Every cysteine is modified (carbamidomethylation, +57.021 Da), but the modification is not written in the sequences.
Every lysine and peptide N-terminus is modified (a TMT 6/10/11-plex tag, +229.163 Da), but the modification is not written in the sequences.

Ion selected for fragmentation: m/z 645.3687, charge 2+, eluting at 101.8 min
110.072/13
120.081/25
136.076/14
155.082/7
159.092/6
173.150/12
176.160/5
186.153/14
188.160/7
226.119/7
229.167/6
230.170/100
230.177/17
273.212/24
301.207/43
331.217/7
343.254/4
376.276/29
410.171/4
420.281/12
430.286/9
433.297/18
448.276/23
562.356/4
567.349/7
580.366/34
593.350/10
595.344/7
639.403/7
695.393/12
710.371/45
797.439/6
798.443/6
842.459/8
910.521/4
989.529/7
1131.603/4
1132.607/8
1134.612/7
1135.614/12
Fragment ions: 230.17 [intact tag] | 710.37 [b4+] | 301.21 [b1+] | 580.37 [y3+] | 376.28 [y1+] | 120.08 [immonium F] | 273.21 [a1+] | 448.28 [b2+] | 433.30 [y2+] | 695.39 [y4+] | 420.28 [a2+] | 842.46 [y5+] | 989.53 [y6+] | 567.35 [a3+] | 595.34 [b3+] | 410.17 [int. FFD] | 562.36 [y3-H2O+]
Suggested sequence: AFFDFGK
ID confidence: 0.99
Chemical formula: C58[13C]8H94N10[15N]2O14
Monoisotopic mass: 1288.7222 Da
Precursor error: +0.5 ppm
Bonds covered: 6 of 6
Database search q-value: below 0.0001
From protein: Mitochondrial ribonuclease P catalytic subunit (PRORP, O15091)
Protein positions: 284-290
Neutral mass: 1288.723 Da

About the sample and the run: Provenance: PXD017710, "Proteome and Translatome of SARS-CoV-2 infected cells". Organism of origin: Homo sapiens. The protease here was trypsin. The fragmentation method was HCD, and the measurements were made on Q Exactive HF.